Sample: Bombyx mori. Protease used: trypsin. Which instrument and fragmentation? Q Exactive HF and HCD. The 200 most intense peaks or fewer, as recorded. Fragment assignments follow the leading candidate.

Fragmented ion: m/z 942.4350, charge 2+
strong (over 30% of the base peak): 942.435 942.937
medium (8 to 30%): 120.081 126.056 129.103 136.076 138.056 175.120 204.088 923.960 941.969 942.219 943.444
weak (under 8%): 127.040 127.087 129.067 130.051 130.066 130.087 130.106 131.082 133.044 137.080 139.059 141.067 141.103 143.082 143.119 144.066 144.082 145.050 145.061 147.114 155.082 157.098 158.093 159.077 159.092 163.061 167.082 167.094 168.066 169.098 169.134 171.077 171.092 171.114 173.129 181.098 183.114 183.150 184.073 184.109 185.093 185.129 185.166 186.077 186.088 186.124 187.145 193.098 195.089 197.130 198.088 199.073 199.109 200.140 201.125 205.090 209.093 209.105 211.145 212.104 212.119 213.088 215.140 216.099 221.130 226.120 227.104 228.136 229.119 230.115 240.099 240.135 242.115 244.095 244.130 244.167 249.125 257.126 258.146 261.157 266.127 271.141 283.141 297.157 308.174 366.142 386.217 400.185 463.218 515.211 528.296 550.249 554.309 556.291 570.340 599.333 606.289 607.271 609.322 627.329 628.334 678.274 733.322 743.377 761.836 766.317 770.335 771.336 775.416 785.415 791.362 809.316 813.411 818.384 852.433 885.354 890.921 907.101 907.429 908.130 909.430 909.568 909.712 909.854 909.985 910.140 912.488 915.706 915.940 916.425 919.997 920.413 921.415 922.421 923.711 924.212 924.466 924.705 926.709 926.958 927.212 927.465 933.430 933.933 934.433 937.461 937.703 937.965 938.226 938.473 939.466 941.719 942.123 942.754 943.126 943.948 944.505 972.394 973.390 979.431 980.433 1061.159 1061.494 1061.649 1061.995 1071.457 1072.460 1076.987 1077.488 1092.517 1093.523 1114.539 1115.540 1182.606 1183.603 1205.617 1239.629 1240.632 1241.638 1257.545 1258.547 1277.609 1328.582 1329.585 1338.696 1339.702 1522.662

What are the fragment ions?
120.08 [F immonium], 129.10 [y1-H2O], 130.09 [y1-NH3], 136.08 [Y immonium], 137.08 [Y immonium+i], 147.11 [y1], 159.09 [W immonium], 221.13 [a2], 244.13 [y2-NH3], 249.13 [b2], 261.16 [y2], 266.13 [int(GHA)], 308.17 [int(IGH)], 463.22 [y4], 528.30 [a5], 550.25 [y5], 556.29 [b5], 599.33 [a6], 607.27 [y6], 609.32 [b6-H2O], 627.33 [b6], 628.33 [b6+i], 733.32 [y13(2+)], 761.84 [y14(2+)], 770.34 [y7], 771.34 [y7+i], 785.42 [a7], 813.41 [b7], 818.38 [y15(2+)], 933.43 [prec-H2O(2+)], 933.93 [prec-H2O(2+)+i], 934.43 [prec-H2O(2+)+2i], 942.44 [prec(2+)], 942.94 [prec(2+)+i], 943.44 [prec(2+)+2i], 943.95 [prec(2+)+3i], 972.39 [y9], 973.39 [y9+i], 1071.46 [y10], 1072.46 [y10+i], 1114.54 [b10], 1115.54 [b10+i], 1257.55 [y11], 1258.55 [y11+i], 1277.61 [b11], 1328.58 [y12], 1329.59 [y12+i], 1522.66 [y14]

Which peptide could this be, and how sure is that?
  FTIGHAWVSDYGSSDNK [near certain, 99%]

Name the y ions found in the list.
y1, y2, y4, y5, y6, y7, y9, y10, y11, y12, y13, y14 and y15.

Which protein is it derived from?
Prolyl endopeptidase (A0A8R2LWT0), residues 645 to 661 (other genes whose proteins hold it: 2).

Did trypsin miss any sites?
No site was missed.